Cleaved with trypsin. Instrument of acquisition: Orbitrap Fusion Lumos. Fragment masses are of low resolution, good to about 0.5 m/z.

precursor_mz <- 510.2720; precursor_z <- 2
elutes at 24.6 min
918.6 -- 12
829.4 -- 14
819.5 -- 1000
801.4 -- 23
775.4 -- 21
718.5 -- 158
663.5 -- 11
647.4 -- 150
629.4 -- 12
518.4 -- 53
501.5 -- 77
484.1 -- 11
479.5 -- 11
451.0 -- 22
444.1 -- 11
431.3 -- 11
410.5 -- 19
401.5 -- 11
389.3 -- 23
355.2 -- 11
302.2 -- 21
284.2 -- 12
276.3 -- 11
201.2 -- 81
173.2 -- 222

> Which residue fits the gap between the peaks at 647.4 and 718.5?
They sit 71.1 apart, and that matches alanine (A) (residue mass 71.0).

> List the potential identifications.
1) TVTAEEITR [near certain]

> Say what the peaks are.
mz,ion
389.3,y3
518.4,y4
647.4,y5
718.5,y6
819.5,y7
201.2,b2
302.2,b3
629.4,y5-H2O
801.4,y7-H2O
451.0,y8-H2O++
284.2,b3-H2O
355.2,b4-H2O
173.2,a2

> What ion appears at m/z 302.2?
m/z 302.2 is assigned as b3, that is, the first 3 residues (TVT), charge 1+.